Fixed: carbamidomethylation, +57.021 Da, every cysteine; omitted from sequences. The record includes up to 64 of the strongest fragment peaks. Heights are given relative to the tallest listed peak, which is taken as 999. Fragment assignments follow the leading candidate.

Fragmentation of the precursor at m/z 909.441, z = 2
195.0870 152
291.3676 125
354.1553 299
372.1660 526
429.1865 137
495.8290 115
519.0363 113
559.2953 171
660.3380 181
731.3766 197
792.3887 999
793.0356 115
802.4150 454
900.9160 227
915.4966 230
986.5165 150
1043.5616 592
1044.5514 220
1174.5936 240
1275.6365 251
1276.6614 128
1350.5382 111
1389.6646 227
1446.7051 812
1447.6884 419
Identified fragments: 559.2953 -> y5, 660.3380 -> y6, 731.3766 -> y7, 802.4150 -> y8, 915.4966 -> y9, 1043.5616 -> y11, 1174.5936 -> y12, 1275.6365 -> y13, 1446.7051 -> y15, 792.3887 -> y16 2+, 372.1660 -> b3, 429.1865 -> b4, 354.1553 -> b3-H2O, 900.9160 -> precursor-NH3 2+, 195.0870 -> internal-HG
Suggested sequence: AYHGNTMGALAATGQAQR, very high, 99%
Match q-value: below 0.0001
From protein: Aminotransferase (BATR1942_02230, A0ABM5LUG0)
Location: 144-161
Protein's organism: Bacillus atrophaeus
Order not fixed by the main ion series: A1-Y2, G8-A9, G14-R18

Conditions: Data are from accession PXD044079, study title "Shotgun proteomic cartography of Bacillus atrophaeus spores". The sample derives from Bacillus atrophaeus ATCC 9372. Recorded for this sample: strain: ATCC 9372; material: spores; extract: SDS-PAGE single band, trypsin digest. For digestion, trypsin was used. MS used: Q Exactive HF.